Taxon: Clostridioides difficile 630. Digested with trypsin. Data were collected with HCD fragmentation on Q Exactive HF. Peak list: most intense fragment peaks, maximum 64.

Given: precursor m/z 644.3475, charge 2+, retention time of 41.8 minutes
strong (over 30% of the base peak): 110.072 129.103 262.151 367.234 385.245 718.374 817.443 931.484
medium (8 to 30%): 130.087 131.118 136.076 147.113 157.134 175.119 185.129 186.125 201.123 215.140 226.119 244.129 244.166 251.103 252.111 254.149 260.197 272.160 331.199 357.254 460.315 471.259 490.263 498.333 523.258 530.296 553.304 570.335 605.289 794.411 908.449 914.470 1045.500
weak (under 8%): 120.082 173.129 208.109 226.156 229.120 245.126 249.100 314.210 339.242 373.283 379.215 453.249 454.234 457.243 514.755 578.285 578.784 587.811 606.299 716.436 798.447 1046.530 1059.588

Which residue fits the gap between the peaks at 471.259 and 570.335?
The gap comes to 99.076. The residue that fits is valine (V), residue mass 99.068.

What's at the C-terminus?
Arginine (R).

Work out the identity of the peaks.
262.151 [y2], 718.374 [y6], 931.484 [y8], 817.443 [y7], 605.289 [y5], 490.263 [y4], 471.259 [b4], 201.123 [a2], 530.296 [y9++], 570.335 [b5], 175.119 [y1], 914.470 [y8-NH3], 553.304 [b5-NH3], 454.234 [b4-NH3], 229.120 [b2], 457.243 [y8-H2O++], 1059.588 [y9], 587.811 [y10++], 245.126 [y2-NH3], 453.249 [b4-H2O], 798.447 [b7]

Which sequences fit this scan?
LDKNVIDIDSR (confidence 99%)

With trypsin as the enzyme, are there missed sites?
Yes, 1: after K3.

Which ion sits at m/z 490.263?
You are looking at y4 at m/z 490.263, which corresponds to the last 4 residues (IDSR), charge 1+.

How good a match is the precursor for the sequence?
Referenced to the computed m/z of 644.3488, the error is -2.0 ppm.

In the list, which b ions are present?
b2, b4, b5 and b7.